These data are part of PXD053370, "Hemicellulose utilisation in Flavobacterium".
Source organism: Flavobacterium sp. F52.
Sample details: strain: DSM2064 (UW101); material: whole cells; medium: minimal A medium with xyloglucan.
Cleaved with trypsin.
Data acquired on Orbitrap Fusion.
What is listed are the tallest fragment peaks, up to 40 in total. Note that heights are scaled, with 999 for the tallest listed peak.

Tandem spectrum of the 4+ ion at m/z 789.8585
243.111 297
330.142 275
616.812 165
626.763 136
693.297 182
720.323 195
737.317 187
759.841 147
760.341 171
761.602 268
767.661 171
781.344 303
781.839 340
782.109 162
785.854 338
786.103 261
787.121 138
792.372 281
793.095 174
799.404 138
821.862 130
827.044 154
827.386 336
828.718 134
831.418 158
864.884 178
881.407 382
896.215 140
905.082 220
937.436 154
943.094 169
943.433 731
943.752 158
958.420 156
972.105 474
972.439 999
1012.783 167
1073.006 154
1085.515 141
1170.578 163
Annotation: y19^2+ at 1073.006, y22^3+ at 827.044, y23^3+ at 881.407, y24^3+ at 905.082, y25^3+ at 943.094, y26^3+ at 972.105, b2 at 243.111, b3 at 330.142, y22^3+ M+1 at 827.386, y26^3+ M+1 at 972.439
First choice: NQSNAYGNYTTAILDRWHGEGSSNTM[+15.9949]PR
Confidence: 60%